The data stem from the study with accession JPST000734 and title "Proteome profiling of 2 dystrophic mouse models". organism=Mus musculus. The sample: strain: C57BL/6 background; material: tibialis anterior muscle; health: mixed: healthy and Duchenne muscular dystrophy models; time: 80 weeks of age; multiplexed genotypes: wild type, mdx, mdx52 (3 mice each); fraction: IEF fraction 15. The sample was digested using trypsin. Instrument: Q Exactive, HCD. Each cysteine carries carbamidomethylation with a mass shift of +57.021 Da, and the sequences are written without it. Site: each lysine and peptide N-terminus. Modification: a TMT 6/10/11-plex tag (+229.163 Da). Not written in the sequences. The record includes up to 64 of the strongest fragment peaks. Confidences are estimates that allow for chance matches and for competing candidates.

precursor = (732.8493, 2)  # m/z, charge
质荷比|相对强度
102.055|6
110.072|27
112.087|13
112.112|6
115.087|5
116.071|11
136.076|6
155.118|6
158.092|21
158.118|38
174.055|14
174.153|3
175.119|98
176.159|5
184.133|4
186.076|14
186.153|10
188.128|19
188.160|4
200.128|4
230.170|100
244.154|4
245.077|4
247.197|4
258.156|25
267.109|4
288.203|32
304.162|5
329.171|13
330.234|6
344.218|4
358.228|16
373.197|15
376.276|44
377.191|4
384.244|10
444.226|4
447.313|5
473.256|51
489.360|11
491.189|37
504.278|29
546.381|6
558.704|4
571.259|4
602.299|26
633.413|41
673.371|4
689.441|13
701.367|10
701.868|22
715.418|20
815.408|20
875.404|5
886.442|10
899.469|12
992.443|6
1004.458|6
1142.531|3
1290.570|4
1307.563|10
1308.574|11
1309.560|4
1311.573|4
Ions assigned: imm(E) = 102.06 | imm(R-17) = 112.09 | y1-17 = 158.09 | y1 = 175.12 | cleaved tag = 230.17 | a1 = 330.23 | b1 = 358.23 | b2 = 473.26 | y3-17 = 491.19 | b3 = 602.30 | a4 = 673.37 | b4 = 701.37 | b5 = 815.41 | b6 = 886.44 | y8 = 992.44 | b9 = 1290.57
Rank 1: QDEVNAAW(diox)DR (85%)
Molecular formula: C58[13C]4H94N17[15N]O23
Mass error: -0.2 ppm
Backbone bonds with an ion: 7 of 9
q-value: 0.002
Protein match: Spectrin alpha chain, erythrocytic 1 (Spta1, P08032)
Organism: Mus musculus
Residues the ladder does not order: A7-D9